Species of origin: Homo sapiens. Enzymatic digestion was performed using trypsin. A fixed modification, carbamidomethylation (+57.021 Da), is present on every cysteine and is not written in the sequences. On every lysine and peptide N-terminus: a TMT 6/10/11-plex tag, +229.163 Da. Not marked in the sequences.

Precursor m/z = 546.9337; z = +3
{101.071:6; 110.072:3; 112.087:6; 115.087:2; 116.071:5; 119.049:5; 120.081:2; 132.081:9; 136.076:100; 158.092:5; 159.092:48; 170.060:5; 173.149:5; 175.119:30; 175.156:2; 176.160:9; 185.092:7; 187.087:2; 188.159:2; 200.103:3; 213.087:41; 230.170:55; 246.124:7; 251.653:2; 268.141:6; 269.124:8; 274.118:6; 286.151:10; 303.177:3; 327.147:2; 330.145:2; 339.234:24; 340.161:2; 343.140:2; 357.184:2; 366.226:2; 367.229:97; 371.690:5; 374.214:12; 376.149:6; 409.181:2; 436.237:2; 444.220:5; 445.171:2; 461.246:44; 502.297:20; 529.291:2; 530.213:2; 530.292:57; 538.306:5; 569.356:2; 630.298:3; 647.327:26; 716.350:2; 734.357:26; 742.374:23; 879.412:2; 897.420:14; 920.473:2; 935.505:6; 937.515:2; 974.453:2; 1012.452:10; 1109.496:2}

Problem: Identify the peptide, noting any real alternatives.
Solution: HYPDYSWSAQR
Certainty: 0.99

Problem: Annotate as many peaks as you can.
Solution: [(175.119, "y1"), (303.177, "y2"), (374.214, "y3"), (461.246, "y4"), (647.327, "y5"), (734.357, "y6"), (897.420, "y7"), (1012.452, "y8"), (1109.496, "y9"), (367.229, "b1"), (530.292, "b2"), (742.374, "b4"), (371.690, "b4++"), (158.092, "y1-NH3"), (286.151, "y2-NH3"), (357.184, "y3-NH3"), (444.220, "y4-NH3"), (630.298, "y5-NH3"), (716.350, "y6-H2O"), (879.412, "y7-H2O"), (974.453, "b6-H2O"), (339.234, "a1"), (502.297, "a2"), (185.092, "internal PD-CO"), (200.103, "internal AQ"), (213.087, "internal PD"), (246.124, "internal SW-CO"), (274.118, "internal SW"), (376.149, "internal YPD"), (101.071, "imm Q"), (110.072, "imm H"), (112.087, "imm R-NH3"), (136.076, "imm Y"), (159.092, "imm W"), (230.170, "tag ion")]

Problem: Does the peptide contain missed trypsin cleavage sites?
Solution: None present.

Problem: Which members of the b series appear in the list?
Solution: b1, b2 and b4.